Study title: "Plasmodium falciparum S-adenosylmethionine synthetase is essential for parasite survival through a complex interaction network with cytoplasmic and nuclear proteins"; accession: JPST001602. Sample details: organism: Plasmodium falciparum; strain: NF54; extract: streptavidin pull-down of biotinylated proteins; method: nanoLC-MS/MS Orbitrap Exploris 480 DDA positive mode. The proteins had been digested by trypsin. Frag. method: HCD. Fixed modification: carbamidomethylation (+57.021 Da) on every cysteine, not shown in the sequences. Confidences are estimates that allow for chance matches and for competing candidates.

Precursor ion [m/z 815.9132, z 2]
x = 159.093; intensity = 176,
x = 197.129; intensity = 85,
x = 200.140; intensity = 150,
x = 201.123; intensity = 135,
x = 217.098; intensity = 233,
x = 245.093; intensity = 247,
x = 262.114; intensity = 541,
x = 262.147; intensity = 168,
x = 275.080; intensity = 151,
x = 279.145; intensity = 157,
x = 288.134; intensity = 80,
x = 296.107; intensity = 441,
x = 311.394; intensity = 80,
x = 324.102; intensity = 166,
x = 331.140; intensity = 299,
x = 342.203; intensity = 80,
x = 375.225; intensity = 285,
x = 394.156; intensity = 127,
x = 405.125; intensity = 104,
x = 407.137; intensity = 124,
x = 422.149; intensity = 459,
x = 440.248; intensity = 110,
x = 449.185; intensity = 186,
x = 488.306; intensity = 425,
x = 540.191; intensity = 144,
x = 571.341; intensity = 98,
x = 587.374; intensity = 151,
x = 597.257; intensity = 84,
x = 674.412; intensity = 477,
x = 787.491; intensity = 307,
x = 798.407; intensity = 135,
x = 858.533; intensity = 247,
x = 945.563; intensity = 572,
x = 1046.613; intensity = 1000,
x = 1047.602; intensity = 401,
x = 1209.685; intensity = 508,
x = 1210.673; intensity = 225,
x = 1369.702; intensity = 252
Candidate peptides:
1. FNCYTSAISVLLDK, probability 99%
Mods: only the fixed ones
Formula: C73H115N17O23S
Monoisotopic mass: 1629.8072 Da
Precursor error: +2.8 ppm
Matched intensity: 69%
Measured neutral mass: 1629.812 Da
Residues the ladder does not order: F1-N2, D13-K14
Interpreted peaks: 201.12 (IS internal) | 245.09 (b2-NH3) | 262.11 (b2) | 275.08 (NC internal) | 296.11 (CY-CO internal) | 324.10 (CY internal) | 342.20 (LLD internal) | 375.23 (y3) | 394.16 (a3) | 405.13 (b3-NH3) | 422.15 (b3) | 488.31 (y4) | 587.37 (y5) | 674.41 (y6) | 787.49 (y7) | 858.53 (y8) | 945.56 (y9) | 1046.61 (y10) | 1209.69 (y11) | 1369.70 (b12)